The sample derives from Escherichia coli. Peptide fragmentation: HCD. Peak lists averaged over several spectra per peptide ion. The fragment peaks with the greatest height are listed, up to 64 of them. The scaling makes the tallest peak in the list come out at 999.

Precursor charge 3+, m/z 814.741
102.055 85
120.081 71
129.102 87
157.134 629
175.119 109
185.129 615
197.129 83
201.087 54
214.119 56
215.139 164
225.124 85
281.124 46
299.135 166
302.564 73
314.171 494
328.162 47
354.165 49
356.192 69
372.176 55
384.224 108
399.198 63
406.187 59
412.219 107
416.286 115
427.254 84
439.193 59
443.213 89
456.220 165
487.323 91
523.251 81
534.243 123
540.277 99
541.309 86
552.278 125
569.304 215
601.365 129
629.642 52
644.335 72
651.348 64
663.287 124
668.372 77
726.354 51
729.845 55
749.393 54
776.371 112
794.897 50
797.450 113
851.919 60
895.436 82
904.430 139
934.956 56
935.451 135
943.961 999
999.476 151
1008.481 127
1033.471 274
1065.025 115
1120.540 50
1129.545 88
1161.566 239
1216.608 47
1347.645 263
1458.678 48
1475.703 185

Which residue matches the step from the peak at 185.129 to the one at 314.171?
Gap of 129.042 observed, consistent with residue mass 129.043 for glutamate (E).

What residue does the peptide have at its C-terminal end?
R, that is, arginine.

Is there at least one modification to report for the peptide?
Yes - carbamidomethylation on C18.

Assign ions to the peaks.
{"175.119": "y1+", "406.187": "y3+", "534.243": "y4+", "663.287": "y5+", "776.371": "y6+", "904.430": "y7+", "1033.471": "y8+", "1161.566": "y9+", "1347.645": "y10+", "1475.703": "y11+", "794.897": "y12++", "851.919": "y13++", "895.436": "y14++", "943.961": "y15++", "1008.481": "y16++", "1065.025": "y17++", "1129.545": "y18++", "185.129": "b2+", "314.171": "b3+", "427.254": "b4+", "1458.678": "y11-NH3+", "729.845": "y11-NH3++", "934.956": "y15-H2O++", "935.451": "y15-NH3++", "999.476": "y16-H2O++", "1120.540": "y18-H2O++", "157.134": "a2+", "281.124": "internal-PSN-H2O", "299.135": "internal-PSN", "354.165": "internal-ELE-H2O", "356.192": "internal-NIQ", "372.176": "internal-ELE", "412.219": "internal-PSNI", "540.277": "internal-PSNIQ", "726.354": "internal-PSNIQW", "102.055": "E immonium"}

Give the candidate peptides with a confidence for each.
ALELEPSNIQWKEQLEQC(+57.02)AR
Certainty: near certain, 99%

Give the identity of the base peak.
The annotation at m/z 943.961 is y15++, which stands for the last 15 residues (PSNIQWKEQLEQCAR), charge 2+.